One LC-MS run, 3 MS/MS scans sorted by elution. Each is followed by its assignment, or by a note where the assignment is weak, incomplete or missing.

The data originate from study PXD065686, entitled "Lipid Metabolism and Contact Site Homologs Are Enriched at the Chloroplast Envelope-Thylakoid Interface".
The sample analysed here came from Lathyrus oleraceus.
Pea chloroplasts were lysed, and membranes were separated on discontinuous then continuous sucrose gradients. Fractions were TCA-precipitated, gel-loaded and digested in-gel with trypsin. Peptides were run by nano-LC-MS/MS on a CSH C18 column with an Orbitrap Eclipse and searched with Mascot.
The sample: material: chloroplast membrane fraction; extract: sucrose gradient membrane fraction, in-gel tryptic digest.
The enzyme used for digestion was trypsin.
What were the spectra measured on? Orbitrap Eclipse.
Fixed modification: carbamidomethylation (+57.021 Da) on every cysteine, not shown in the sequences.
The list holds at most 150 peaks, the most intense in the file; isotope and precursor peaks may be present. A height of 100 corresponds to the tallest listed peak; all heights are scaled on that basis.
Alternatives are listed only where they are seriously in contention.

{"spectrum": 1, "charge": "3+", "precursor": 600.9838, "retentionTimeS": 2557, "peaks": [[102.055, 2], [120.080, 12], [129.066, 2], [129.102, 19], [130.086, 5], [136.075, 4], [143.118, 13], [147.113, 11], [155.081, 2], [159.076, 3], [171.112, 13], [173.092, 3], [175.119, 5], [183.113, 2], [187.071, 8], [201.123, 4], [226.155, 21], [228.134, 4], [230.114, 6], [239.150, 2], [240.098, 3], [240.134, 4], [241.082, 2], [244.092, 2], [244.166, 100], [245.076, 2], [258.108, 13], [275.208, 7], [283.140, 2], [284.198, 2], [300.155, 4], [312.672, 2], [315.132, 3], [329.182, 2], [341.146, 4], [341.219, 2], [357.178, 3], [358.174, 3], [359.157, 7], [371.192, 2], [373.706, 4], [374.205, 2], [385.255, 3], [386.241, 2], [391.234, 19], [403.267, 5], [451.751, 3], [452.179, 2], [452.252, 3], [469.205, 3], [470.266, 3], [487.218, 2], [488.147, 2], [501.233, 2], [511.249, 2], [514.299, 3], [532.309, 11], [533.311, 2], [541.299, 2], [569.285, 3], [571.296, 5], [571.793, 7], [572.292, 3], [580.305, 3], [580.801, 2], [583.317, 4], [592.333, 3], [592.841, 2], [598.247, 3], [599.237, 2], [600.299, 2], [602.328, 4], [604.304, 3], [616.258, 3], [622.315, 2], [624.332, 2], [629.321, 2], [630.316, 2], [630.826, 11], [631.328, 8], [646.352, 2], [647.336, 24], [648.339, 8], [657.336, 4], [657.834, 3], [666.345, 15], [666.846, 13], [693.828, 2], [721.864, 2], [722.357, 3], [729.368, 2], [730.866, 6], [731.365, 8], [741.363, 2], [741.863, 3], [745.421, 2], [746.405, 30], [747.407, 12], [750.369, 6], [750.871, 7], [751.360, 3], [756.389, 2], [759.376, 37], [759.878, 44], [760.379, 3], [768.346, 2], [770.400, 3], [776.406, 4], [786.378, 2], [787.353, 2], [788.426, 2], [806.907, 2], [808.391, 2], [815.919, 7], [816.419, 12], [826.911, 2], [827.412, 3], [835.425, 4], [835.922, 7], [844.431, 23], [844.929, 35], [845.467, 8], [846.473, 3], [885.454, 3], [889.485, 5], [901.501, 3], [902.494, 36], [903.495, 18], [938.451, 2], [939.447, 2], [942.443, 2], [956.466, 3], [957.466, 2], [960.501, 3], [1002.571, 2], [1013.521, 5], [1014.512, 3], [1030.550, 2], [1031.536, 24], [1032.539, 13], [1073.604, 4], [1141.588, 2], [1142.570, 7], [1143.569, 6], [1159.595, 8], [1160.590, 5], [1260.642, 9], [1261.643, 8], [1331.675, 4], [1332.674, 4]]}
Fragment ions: -
Best match: unknown

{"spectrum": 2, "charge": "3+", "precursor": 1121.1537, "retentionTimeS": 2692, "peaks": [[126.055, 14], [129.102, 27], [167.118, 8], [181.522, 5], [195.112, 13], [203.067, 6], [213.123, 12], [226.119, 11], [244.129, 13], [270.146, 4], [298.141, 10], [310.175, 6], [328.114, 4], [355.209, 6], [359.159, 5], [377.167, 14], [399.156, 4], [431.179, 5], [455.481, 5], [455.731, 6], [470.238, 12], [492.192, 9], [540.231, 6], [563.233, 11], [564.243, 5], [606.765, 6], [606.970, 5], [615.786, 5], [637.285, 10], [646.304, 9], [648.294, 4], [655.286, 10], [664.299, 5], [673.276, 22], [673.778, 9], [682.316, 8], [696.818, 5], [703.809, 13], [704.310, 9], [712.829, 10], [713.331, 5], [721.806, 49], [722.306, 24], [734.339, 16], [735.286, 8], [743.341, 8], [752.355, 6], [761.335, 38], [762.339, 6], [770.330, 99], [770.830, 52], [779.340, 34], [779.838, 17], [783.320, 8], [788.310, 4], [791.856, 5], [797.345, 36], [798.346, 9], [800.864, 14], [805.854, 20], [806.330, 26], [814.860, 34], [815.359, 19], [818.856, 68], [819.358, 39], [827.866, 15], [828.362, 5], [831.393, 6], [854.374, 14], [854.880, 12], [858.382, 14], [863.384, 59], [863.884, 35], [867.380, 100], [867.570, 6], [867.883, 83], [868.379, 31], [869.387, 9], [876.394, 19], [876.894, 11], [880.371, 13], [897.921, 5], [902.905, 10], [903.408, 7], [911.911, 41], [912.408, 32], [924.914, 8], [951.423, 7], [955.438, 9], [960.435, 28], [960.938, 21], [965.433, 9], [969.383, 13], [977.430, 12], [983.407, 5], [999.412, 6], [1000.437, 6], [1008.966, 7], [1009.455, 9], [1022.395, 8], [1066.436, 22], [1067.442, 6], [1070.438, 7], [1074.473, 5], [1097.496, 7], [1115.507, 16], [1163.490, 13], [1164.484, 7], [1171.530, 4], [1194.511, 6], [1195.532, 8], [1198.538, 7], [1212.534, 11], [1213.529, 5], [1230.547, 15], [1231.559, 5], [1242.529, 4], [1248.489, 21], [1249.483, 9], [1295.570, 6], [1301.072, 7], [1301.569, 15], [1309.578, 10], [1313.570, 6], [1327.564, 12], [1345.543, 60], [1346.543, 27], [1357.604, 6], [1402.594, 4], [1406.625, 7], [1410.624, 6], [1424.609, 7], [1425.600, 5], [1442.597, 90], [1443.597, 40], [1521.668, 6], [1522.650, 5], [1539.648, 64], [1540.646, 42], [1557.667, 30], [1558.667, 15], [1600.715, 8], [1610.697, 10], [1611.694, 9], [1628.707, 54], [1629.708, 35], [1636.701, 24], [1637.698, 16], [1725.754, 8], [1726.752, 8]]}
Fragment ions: -
Best match: no reliable match

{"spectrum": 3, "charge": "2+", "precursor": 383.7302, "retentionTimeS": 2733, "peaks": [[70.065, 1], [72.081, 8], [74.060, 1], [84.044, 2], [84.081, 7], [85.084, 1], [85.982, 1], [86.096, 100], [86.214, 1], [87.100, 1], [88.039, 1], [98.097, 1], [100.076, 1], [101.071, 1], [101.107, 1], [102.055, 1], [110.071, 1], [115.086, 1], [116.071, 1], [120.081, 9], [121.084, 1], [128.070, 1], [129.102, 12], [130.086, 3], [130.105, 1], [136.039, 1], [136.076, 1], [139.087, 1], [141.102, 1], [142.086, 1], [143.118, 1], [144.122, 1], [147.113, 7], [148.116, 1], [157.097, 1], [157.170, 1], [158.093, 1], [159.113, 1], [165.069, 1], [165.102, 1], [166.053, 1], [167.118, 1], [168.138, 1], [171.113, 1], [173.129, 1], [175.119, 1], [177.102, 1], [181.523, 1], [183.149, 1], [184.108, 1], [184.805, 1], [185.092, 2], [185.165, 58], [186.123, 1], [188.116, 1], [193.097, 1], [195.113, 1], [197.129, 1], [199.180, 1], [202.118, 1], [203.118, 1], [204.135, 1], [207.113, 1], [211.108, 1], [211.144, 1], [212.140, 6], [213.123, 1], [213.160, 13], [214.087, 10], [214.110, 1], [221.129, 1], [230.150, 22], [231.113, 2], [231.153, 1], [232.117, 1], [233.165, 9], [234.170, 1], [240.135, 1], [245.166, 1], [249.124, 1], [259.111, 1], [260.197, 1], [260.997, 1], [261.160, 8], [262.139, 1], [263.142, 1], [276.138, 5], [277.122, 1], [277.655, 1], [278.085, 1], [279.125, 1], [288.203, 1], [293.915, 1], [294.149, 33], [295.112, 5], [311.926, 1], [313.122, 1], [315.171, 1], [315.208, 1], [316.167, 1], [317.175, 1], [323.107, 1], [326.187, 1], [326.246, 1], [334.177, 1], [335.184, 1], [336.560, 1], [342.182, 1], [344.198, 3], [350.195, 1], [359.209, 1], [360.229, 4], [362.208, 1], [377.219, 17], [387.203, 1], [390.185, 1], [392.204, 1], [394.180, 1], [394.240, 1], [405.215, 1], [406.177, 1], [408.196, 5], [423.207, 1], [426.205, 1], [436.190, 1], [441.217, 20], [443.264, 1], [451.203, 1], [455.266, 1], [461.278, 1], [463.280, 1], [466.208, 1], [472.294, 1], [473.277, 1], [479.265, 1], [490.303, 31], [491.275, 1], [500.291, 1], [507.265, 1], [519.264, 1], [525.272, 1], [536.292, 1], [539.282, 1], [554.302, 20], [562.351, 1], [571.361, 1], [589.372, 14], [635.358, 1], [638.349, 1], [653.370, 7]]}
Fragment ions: -
Best match: none found